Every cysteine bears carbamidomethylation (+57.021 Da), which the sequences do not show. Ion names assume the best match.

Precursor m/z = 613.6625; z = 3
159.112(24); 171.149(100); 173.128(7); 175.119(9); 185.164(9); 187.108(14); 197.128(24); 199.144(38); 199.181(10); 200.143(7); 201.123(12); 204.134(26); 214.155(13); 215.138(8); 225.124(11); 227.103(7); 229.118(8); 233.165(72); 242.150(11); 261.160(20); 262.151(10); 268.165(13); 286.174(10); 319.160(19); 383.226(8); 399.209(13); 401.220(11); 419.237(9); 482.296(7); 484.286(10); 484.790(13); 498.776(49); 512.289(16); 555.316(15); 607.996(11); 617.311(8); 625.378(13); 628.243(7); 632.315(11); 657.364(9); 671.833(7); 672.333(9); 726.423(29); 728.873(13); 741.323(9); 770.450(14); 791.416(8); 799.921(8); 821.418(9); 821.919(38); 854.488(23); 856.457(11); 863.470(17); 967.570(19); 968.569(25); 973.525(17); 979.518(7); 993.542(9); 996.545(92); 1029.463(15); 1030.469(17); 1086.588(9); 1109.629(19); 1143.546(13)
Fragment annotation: 175.119 y1+ +R, 262.151 y2+ +S, 399.209 y3+ +H, 512.289 y4+ +L, 625.378 y5+ +L, 726.423 y6+ +T, 854.488 y7+ +Q, 967.570 y8+ +L, 484.286 y8++, 242.150 b2+ +QL, 419.237 y7-NH3++, 225.124 b2-NH3+, 628.243 b5-H2O+, 741.323 b6-H2O+, 214.155 a2+, 607.996 parent-NH3+++
Sequence: QLEDCLILQTLLHSR
Chance of being right: 0.99
Competing matches: -
Elemental formula: C79H135N23O25S
Monoisotopic mass: 1837.9720 Da
Error: -3.4 ppm
Intensity explained: 19%
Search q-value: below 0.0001
Residues whose order the peaks leave open: Q1-L2, E3-I7

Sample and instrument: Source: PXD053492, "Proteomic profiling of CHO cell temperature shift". The material is from Cricetulus griseus. Conditions of this sample: strain: CHO-K1 (monoclonal antibody producing); material: cells; medium: SFM-II; treatment: 37 °C (no shift). The protease used was trypsin. Instrument = Orbitrap Eclipse; fragmentation = HCD.